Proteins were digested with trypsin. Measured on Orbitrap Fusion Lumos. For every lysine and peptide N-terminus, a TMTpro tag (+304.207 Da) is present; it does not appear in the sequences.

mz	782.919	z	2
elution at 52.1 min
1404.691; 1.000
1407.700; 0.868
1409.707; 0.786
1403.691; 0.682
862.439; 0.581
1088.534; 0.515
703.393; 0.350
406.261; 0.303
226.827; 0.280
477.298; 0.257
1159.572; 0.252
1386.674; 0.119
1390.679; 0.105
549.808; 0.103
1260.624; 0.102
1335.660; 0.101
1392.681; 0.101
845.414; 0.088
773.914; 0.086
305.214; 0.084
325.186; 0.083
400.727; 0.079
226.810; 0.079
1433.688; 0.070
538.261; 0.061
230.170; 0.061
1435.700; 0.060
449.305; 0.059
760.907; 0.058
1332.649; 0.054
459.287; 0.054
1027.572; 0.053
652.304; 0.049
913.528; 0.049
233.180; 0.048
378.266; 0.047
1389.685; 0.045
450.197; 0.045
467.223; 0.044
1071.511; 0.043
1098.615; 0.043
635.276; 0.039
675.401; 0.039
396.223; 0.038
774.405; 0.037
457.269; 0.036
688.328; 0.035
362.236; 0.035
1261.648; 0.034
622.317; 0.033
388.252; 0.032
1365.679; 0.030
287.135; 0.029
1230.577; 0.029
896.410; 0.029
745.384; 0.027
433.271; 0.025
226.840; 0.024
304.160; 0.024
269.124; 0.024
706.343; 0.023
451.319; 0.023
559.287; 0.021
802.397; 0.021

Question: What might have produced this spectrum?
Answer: TAPEPLNAYER
Estimated confidence: almost certain
Could also be: none found

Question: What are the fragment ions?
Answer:
287.135,y2-NH3
304.160,y2
305.214,cleaved tag
325.186,PLN internal
378.266,a1
396.223,PLNA internal
406.261,b1
449.305,a2
450.197,y3-NH3
459.287,b2-H2O
467.223,y3
477.298,b2
538.261,y4
559.287,PLNAY internal
622.317,PEPLNA internal
635.276,y5-NH3
652.304,y5
675.401,a4
688.328,PLNAYE internal
703.393,b4
773.914,precursor-H2O++
774.405,precursor-NH3++
845.414,y7-NH3
862.439,y7
913.528,b6
1027.572,b7
1071.511,y9-NH3
1088.534,y9
1098.615,b8
1159.572,y10